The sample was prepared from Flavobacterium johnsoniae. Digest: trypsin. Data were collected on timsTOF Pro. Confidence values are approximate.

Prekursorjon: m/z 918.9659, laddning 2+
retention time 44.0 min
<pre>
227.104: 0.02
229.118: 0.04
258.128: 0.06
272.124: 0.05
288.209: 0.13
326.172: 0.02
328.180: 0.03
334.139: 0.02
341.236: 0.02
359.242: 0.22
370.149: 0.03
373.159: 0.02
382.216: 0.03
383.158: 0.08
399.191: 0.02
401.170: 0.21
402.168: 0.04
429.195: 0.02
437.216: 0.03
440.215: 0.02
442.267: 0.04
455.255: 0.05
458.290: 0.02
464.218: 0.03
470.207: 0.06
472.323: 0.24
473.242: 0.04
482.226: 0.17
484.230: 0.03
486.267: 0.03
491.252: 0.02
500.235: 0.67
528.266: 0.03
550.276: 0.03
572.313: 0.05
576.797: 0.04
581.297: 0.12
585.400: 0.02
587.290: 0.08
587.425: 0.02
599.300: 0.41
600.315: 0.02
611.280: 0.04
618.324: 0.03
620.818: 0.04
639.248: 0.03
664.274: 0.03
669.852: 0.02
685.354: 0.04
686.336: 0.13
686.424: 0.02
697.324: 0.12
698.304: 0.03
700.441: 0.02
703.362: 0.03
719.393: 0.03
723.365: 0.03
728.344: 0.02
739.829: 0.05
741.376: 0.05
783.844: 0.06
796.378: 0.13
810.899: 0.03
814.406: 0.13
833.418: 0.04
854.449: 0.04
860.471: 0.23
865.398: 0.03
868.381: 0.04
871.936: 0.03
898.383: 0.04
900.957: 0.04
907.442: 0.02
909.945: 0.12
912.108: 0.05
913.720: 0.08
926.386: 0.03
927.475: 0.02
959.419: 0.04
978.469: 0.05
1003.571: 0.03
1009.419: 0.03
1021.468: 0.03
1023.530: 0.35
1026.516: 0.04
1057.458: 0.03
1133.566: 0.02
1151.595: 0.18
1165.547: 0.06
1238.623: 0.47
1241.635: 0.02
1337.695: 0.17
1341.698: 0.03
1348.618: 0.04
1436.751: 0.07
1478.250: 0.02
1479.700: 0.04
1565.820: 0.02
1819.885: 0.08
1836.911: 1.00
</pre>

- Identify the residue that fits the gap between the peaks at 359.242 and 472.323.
  The separation is 113.081, consistent with leucine or isoleucine (L/I) at residue mass 113.084.

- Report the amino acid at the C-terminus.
  That is arginine (R).

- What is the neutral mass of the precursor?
  Neutral mass: 1835.917 Da; formula: (m/z − 1.00728) × 2.

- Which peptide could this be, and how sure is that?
  EAAEVVSQYC(cam)DIIAIR
Estimated probability: 0.99

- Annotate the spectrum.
  359.24 [y3]; 472.32 [y4]; 585.40 [y5]; 700.44 [y6]; 860.47 [y7]; 1023.53 [y8]; 1151.60 [y9]; 1238.62 [y10]; 1337.70 [y11]; 1436.75 [y12]; 1565.82 [y13]; 854.45 [y15^2]; 272.12 [b3]; 401.17 [b4]; 500.24 [b5]; 599.30 [b6]; 686.34 [b7]; 814.41 [b8]; 1133.57 [y9-H2O]; 383.16 [b4-H2O]; 482.23 [b5-H2O]; 581.30 [b6-H2O]; 796.38 [b8-H2O]; 909.95 [prec-H2O^2]; 229.12 [int(EV)]

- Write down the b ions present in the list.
  b3, b4, b5, b6, b7 and b8.

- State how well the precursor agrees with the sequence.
  Error +4.6 ppm vs. calculated m/z 918.9617.

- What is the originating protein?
  N-succinylornithine carbamoyltransferase (argF', A0A1M5MEM3), residues 103 to 118.

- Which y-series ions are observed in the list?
  y3, y4, y5, y6, y7, y8, y9, y10, y11, y12, y13 and y15.